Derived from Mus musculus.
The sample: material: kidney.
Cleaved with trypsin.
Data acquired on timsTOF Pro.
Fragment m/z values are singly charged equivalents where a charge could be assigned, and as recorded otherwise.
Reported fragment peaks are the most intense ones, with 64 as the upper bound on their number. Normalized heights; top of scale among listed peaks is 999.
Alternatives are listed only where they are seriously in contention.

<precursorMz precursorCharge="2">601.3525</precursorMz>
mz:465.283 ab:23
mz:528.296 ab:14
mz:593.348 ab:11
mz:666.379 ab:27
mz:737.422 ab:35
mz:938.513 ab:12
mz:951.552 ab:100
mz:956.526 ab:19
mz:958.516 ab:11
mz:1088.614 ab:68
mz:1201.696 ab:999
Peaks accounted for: 666.38 y5; 737.42 y6; 951.55 y7; 1088.61 y8; 465.28 b3; 956.53 b7; 528.30 b8(2+); 938.51 b7-18; 1201.70 p
Likeliest peptide: LHK(hib)AYKEVK
Confidence: probable
Mods: hydroxyisobutyrylation on K3
Precursor error: +3.2 ppm
Share of listed intensity explained: 98%
Bond coverage: 6 of 8
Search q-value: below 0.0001